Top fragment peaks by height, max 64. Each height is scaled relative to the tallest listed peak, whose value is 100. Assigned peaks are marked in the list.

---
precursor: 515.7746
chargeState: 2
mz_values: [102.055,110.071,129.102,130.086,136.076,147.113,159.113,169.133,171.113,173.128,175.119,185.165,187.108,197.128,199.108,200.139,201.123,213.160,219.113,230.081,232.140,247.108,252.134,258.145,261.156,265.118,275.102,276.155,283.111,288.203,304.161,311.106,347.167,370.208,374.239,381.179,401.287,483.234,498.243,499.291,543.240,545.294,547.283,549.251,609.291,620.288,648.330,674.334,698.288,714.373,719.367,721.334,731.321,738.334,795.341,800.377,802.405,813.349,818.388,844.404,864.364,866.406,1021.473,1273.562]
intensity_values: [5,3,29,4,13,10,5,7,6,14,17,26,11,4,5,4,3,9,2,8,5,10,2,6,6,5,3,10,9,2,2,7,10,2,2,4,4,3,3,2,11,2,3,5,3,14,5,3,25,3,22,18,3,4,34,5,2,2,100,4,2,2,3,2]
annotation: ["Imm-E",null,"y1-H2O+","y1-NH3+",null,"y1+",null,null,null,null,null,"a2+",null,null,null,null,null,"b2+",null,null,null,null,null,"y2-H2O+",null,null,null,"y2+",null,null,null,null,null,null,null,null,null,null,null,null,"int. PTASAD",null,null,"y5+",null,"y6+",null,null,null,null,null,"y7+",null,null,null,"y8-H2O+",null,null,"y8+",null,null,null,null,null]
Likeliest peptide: VLPTASADEK
P(correct): 99%
Elemental formula: C44H75N11O17; Calculated mass: 1029.5342 Da; Precursor mass error: +0.4 ppm; Matched intensity: 45%; Cleavages seen: 6 of 9; Precursor neutral mass: 1029.535 Da; Stretches of unproven order: V1-L2, S6-D8

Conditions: Organism(s): Nicotiana benthamiana. Sample details: material: leaf nuclear fractions and isolated Cajal bodies; extract: fluorescence-activated sorted nuclei and particles, crosslink reversed; method: label-free, Orbitrap Exploris 480, top20 HCD; pooled peak list. Protease for the digest: trypsin. Multiply charged fragments may be listed at their singly charged m/z, since the data were charge-deconvoluted.